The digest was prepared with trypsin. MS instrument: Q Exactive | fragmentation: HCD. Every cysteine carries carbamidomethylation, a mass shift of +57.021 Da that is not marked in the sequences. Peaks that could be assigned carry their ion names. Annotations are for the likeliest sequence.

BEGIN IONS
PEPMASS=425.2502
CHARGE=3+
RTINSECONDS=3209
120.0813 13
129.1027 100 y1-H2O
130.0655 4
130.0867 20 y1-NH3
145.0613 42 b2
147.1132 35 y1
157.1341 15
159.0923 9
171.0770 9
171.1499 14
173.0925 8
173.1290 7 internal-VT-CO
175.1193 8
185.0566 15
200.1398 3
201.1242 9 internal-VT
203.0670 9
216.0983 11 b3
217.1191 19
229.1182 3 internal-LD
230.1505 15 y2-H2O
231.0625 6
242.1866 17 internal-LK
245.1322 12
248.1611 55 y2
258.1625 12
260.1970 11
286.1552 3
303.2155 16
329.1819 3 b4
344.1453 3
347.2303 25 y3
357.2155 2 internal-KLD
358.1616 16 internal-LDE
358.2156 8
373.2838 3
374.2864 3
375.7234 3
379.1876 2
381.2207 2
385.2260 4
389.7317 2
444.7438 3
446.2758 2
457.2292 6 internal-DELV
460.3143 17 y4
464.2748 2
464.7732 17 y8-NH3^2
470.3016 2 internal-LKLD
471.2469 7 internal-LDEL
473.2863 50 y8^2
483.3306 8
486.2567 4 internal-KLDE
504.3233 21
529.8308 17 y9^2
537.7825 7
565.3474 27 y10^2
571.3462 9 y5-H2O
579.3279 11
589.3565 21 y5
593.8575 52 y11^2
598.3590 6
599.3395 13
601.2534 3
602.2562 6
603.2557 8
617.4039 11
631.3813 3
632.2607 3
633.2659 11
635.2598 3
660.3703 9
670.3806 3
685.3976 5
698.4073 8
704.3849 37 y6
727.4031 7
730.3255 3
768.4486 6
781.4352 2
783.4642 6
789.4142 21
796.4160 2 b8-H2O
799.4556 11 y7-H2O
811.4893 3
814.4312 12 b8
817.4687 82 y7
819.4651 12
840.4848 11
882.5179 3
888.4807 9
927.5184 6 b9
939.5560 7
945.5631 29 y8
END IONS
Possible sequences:
  SGALKLDELVTK, 0.99
PTMs: none
Monoisotopic mass: 1272.7289 Da
Precursor neutral mass: 1272.729 Da
Order taken from the database: none